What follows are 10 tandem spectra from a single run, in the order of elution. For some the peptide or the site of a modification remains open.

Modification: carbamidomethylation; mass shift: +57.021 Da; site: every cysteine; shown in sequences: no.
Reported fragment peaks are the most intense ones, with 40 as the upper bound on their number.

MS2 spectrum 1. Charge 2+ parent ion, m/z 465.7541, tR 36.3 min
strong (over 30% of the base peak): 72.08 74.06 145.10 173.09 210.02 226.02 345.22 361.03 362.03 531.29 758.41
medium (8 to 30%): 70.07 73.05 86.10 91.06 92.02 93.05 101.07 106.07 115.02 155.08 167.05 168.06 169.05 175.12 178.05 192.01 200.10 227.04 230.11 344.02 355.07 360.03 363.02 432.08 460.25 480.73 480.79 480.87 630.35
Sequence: TAGAVADAVR (very strong)
Formula: C38H67N13O14; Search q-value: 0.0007; Order taken from the database: T1-A2, A8-V9
Interpreted peaks: a2 (145.10) | y8 (758.41) | immonium V (72.08) | b2 (173.09) | y5 (531.29) | a1 (74.06) | y3 (345.22) | b3 (230.11) | y1 (175.12) | y6 (630.35) | y4 (460.25) | b2-H2O (155.08) | internal-AGA (200.10)

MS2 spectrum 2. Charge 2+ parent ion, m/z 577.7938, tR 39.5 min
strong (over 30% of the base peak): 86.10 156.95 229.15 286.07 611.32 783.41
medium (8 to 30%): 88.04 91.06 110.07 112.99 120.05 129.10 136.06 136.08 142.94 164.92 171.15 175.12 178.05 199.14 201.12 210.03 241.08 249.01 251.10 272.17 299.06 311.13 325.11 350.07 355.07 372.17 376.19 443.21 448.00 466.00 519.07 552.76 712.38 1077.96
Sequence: (+42.01)-TDIATPTHTR (strong)
Formula: C48H79N15O18; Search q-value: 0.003; Order taken from the database: T1-I3, P6-T9
Interpreted peaks: immonium L/I (86.10) | y7 (783.41) | y5 (611.32) | b2-H2O (241.08) | b3 (372.17) | immonium H (110.07) | y6 (712.38) | b4 (443.21) | y1 (175.12) | immonium D (88.04)

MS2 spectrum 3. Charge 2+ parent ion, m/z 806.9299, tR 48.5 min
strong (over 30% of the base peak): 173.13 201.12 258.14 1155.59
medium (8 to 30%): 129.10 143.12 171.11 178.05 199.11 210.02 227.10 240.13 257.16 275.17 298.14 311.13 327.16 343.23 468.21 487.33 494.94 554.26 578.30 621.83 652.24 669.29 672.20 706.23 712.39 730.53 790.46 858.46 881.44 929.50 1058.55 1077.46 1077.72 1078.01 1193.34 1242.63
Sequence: TVGLSPEAQQDLVQK (very strong)
Formula: C69H117N19O25; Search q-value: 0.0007; Order taken from the database: T1-V2, Q9-D11, L12-V13, Q14-K15
Interpreted peaks: b3 (258.14) | a2 (173.13) | y10 (1155.59) | b2 (201.12) | y11 (1242.63) | y10++ (578.30) | internal-PEAQQD (669.29) | internal-PE (227.10) | y8 (929.50) | y7 (858.46) | y9 (1058.55) | b3-H2O (240.13) | y11++ (621.83) | y6-H2O (712.39) | internal-GL (171.11) | y2 (275.17) | internal-PE-CO (199.11) | internal-PEAQQ (554.26) | internal-PEA (298.14) | internal-GL-CO (143.12) | y1-H2O (129.10) | y4 (487.33) | y2-H2O (257.16)

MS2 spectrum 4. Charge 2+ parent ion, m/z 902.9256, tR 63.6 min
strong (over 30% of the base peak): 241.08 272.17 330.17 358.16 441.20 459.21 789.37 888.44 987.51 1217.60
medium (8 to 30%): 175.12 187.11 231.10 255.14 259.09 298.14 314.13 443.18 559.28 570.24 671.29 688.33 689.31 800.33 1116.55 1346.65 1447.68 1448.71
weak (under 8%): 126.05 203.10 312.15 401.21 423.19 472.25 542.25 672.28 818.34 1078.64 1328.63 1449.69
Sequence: (+42.01)-TDVTETEVVTESAEPR (very strong)
Formula: C74H121N19O33; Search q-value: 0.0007; Protein: Small ribosomal subunit protein uS9 (rpsI, A0QSP9); Organism: Mycolicibacterium smegmatis; Order taken from the database: T1-D2
Interpreted peaks: y2 (272.17) | y8 (888.44) | y7 (789.37) | b4-H2O (441.20) | b4 (459.21) | y9 (987.51) | b3 (358.16) | y11 (1217.60) | b2-H2O (241.08) | a3 (330.17) | y5 (559.28) | b6-H2O (671.29) | y10 (1116.55) | b5-H2O (570.24) | b7-H2O (800.33) | y13 (1447.68) | y2-NH3 (255.14) | y6 (688.33) | a2 (231.10) | internal-AEP (298.14) | y1 (175.12) | y12 (1346.65) | b2 (259.09) | y3 (401.21) | y12-H2O (1328.63) | b7 (818.34) | y4 (472.25)

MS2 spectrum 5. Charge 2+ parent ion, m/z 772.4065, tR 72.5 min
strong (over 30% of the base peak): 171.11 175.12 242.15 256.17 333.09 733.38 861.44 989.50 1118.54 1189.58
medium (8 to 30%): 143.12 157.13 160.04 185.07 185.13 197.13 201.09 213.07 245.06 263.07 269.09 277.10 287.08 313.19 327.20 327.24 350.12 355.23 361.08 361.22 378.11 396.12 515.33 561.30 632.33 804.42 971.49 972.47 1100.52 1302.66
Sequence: VAALAEQGATAAESVR (very strong)
Formula: C64H110N20O24; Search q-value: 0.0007; Protein: 3-hydroxyisobutyrate dehydrogenase family protein (MSMEG_5884, A0R4M2); Organism: Mycolicibacterium smegmatis; Order taken from the database: V1-A2, A12-E13, S14-V15
Interpreted peaks: y9 (861.44) | b3 (242.15) | y12 (1189.58) | b2 (171.11) | y11 (1118.54) | y10 (989.50) | internal-AAL (256.17) | y7 (733.38) | y1 (175.12) | y8 (804.42) | y10-NH3 (972.47) | y6 (632.33) | internal-AL (185.13) | y3 (361.22) | internal-AALA (327.20) | a2 (143.12) | internal-AL-CO (157.13) | y5 (561.30) | internal-AE (201.09) | a4 (327.24) | b4 (355.23) | y13 (1302.66) | y11-H2O (1100.52) | y10-H2O (971.49)

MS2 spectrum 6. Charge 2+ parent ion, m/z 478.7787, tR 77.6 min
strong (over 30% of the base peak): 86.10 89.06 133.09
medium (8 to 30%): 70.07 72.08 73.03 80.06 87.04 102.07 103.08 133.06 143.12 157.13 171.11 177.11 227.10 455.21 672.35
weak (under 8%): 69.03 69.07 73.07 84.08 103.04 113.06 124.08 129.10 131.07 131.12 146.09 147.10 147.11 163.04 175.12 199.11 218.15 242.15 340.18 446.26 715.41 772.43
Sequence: VAIPELDAK with an M+1 precursor (moderate)
Interpreted peaks: immonium L/I (86.10) | immonium V (72.08) | b2 (171.11) | immonium P (70.07) | y6 (672.35) | a2 (143.12) | internal-PELD (455.21) | y2 (218.15) | y1-H2O (129.10) | immonium K-NH3 (84.08) | y1 (147.11) | y4 (446.26) | internal-IPE (340.18)

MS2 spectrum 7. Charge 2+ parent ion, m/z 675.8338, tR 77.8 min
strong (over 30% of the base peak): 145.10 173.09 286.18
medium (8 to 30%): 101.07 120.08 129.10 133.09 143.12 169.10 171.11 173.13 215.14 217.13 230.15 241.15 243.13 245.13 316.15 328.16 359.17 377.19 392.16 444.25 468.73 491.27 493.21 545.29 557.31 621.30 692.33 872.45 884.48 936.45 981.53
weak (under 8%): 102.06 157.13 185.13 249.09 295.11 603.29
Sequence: TALEPFM(+15.99)TKPAE (very strong)
Formula: C60H95N13O20S; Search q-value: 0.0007; Protein: ATP-dependent protease ATP-binding subunit ClpC2 (MSMEI_2723, I7G7G0); Organism: Mycolicibacterium smegmatis; Order taken from the database: T1-A2, P5-F6, P10-E12
Interpreted peaks: b2 (173.09) | a2 (145.10) | b3 (286.18) | y8 (936.45) | internal-PFM(+15.99) (392.16) | internal-PFM(+15.99)TK (621.30) | y8++ (468.73) | y3 (316.15) | internal-LE (243.13) | immonium F (120.08) | internal-PF (245.13) | internal-PF-CO (217.13) | internal-LE-CO (215.14) | y8-CH4SO (872.45) | internal-PFM(+15.99)T (493.21) | internal-TK (230.15) | internal-PA (169.10) | y4 (444.25) | y6 (692.33) | internal-M(+15.99)TK-H2O (359.17) | y5 (545.29) | internal-M(+15.99)TK (377.19) | internal-AL-CO (157.13) | immonium E (102.06) | internal-AL (185.13) | internal-FM(+15.99) (295.11) | internal-M(+15.99)T (249.09)

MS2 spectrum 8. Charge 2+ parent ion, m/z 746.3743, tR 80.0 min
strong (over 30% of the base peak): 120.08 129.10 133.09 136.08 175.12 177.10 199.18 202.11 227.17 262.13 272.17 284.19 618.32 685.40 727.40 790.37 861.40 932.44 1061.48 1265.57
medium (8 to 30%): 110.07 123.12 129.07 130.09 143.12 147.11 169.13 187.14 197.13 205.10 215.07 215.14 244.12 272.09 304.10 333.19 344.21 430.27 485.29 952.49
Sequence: LIGFEAAGDGVETGR (very strong)
Formula: C64H102N18O23; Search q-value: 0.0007; Protein: Tryptophan synthase beta chain (trpB, I7G1G4); Organism: Mycolicibacterium smegmatis; Order taken from the database: G3-F4, G8-D9, G10-E12, T13-G14
Interpreted peaks: a2 (199.18) | y6 (618.32) | immonium F (120.08) | y10 (932.44) | y13 (1265.57) | y9 (861.40) | y1 (175.12) | y8 (790.37) | y11 (1061.48) | internal-GF-CO (177.10) | b2 (227.17) | internal-GF (205.10) | y3 (333.19) | internal-AG (129.07)

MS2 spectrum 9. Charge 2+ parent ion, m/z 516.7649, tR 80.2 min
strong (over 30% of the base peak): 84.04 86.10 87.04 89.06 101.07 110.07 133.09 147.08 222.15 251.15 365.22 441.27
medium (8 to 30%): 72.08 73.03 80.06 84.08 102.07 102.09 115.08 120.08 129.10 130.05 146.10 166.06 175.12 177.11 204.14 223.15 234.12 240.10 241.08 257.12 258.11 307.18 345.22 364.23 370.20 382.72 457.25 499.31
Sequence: IHIHQEQQ (strong)
Formula: C44H69N15O14; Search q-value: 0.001; Protein: 5-oxoprolinase (ATP-hydrolyzing) (MSMEI_3879, I7G417); Organism: Mycolicibacterium smegmatis; Order taken from the database: I1-H2, H4-Q7
Interpreted peaks: immonium L/I (86.10) | b2 (251.15) | immonium E-H2O (84.04) | immonium Q (101.07) | immonium H (110.07) | y1 (147.08) | y1-NH3 (130.05) | b3 (364.23) | y2-NH3 (258.11) | a2 (223.15) | y2-H2O (257.12)

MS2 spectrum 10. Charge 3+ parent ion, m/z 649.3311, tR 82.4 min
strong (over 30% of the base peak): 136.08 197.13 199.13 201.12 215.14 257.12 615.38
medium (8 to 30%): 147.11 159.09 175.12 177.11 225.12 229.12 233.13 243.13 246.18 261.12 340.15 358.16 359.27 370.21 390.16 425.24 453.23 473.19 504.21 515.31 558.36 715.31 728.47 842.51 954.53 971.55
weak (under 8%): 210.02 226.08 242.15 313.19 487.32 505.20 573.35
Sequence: EIDLEDPYENLGAQLVK (very strong)
Formula: C86H136N20O31; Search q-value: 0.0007; Protein: Chaperonin GroEL 1 (groEL1, A0QSS4); Organism: Mycolicibacterium smegmatis; Order taken from the database: E1-I2, L4-D6, P7-Y8
Interpreted peaks: y6 (615.38) | immonium Y (136.08) | a2 (215.14) | internal-ID-CO (201.12) | internal-GAQ (257.12) | b3-H2O (340.15) | internal-PY-CO (233.13) | y8 (842.51) | b3 (358.16) | internal-LGAQ (370.21) | internal-ID (229.12) | b2-H2O (225.12) | y1 (147.11) | y7 (728.47) | y9 (971.55) | internal-PYE (390.16) | internal-PY (261.12) | b4-H2O (453.23) | b6 (715.31) | y2 (246.18) | y3 (359.27) | y9-NH3 (954.53) | b2 (243.13) | internal-PYEN (504.21) | internal-DLED (473.19) | y5 (558.36) | internal-QL (242.15) | internal-AQL (313.19) | internal-EDPY (505.20) | y4 (487.32)

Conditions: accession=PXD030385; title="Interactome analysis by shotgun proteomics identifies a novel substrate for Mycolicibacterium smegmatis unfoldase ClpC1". Derived from Mycolicibacterium smegmatis MC2 155. Interactome of the ClpC1 unfoldase in Mycolicibacterium smegmatis was profiled by co-immunoprecipitation of FLAG-tagged ClpC1 constructs and LC-MS/MS. Constructs were wild type, a Walker B trap mutant, the N-terminal domain only and the core without the N-terminal domain, with an empty-vector control, in biological triplicates. Conditions of this sample: strain: MC2155; treatment: anti-FLAG co-immunoprecipitation. enzyme=trypsin. Instrument used: Q Exactive.